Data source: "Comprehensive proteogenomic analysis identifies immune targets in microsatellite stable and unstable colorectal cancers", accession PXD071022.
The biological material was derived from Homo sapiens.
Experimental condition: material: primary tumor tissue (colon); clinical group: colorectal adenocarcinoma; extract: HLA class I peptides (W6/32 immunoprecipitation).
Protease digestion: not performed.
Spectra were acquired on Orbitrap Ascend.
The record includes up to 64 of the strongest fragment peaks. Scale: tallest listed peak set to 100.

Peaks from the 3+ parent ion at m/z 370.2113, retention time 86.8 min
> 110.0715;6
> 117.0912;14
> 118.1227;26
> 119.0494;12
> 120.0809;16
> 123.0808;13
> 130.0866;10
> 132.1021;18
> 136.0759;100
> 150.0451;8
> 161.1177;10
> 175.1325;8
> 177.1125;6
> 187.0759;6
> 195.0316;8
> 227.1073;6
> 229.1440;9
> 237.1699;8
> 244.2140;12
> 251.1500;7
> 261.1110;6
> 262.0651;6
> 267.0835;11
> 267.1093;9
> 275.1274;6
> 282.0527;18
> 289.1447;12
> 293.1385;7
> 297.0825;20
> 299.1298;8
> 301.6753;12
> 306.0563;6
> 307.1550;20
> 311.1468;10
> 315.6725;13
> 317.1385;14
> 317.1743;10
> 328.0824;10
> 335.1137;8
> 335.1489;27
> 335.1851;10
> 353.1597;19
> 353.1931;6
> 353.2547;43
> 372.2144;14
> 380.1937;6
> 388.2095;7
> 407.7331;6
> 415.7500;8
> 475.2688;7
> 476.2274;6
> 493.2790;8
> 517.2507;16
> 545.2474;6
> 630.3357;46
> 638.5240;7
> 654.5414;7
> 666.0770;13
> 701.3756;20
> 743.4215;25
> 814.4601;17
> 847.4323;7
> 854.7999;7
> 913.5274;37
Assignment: IHHELLAYL [very high]
Elemental formula: C53H81N13O13
Backbone bonds with an ion: 7 of 8
Protein match: Dynamin-2 (DNM2, P50570)
Protein's organism: Homo sapiens
Order not fixed by the main ion series: I1-H2
Interpreted peaks: 132.1021 (y1 +L); 251.1500 (b2 +IH); 388.2095 (b3 +H); 517.2507 (b4 +E); 630.3357 (b5 +L); 315.6725 (b5++); 743.4215 (b6 +L); 372.2144 (b6++); 814.4601 (b7 +A); 407.7331 (b7++); 380.1937 (int(HEL)); 493.2790 (int(HELL)); 110.0715 (imm(H)); 136.0759 (imm(Y))